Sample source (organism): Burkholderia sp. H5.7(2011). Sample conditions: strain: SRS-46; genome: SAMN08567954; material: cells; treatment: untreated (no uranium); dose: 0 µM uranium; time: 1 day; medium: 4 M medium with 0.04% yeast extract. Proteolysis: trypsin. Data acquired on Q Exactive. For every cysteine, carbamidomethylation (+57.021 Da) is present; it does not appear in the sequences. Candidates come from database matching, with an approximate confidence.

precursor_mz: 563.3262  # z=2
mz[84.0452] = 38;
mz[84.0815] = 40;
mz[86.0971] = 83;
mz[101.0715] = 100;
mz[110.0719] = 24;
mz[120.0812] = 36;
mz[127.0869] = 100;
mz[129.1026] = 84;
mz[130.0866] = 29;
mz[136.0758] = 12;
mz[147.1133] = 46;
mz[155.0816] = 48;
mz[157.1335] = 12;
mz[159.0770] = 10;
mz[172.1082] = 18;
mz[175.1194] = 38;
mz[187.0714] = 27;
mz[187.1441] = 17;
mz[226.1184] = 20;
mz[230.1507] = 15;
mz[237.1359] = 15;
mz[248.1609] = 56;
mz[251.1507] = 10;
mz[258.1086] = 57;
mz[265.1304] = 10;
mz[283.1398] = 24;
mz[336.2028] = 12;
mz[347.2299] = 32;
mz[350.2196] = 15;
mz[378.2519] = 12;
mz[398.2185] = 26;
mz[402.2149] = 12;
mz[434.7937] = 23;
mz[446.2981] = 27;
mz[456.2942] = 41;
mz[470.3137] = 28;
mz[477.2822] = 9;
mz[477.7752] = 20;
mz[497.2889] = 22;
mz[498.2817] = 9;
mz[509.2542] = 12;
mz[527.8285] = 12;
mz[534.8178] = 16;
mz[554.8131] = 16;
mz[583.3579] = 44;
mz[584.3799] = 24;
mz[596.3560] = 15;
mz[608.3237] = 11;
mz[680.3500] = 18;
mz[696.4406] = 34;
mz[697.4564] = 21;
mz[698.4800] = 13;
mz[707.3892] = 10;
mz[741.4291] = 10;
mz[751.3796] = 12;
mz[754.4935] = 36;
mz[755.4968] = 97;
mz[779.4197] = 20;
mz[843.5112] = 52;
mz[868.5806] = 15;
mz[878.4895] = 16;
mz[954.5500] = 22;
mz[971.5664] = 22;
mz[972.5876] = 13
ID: GPQFLHVVTK
Chance of being right: 99%
Close rivals: none in contention
Modified residues: none
Calculated mass: 1124.6342 Da
Precursor mass error: +3.2 ppm
Bond coverage: 9 of 9
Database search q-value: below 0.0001
Peak annotations: imm. Q-NH3 (84.0452) | imm. K-NH3 (84.0815) | imm. L/I (86.0971) | imm. Q (101.0715) | imm. H (110.0719) | imm. F (120.0812) | a2 (127.0869) | y1-H2O (129.1026) | y1-NH3 (130.0866) | y1 (147.1133) | b2 (155.0816) | internal-PQ (226.1184) | y2-H2O (230.1507) | internal-HV (237.1359) | y2 (248.1609) | internal-LH (251.1507) | b3-H2O (265.1304) | b3 (283.1398) | internal-HVV (336.2028) | y3 (347.2299) | internal-LHV (350.2196) | internal-FLH (398.2185) | y4 (446.2981) | y8-H2O²⁺ (477.2822) | y8-NH3²⁺ (477.7752) | internal-FLHV (497.2889) | y9²⁺ (534.8178) | prec-NH3²⁺ (554.8131) | y5 (583.3579) | b6 (680.3500) | y6 (696.4406) | b7 (779.4197) | y7 (843.5112) | b8 (878.4895) | y8-NH3 (954.5500) | y8 (971.5664)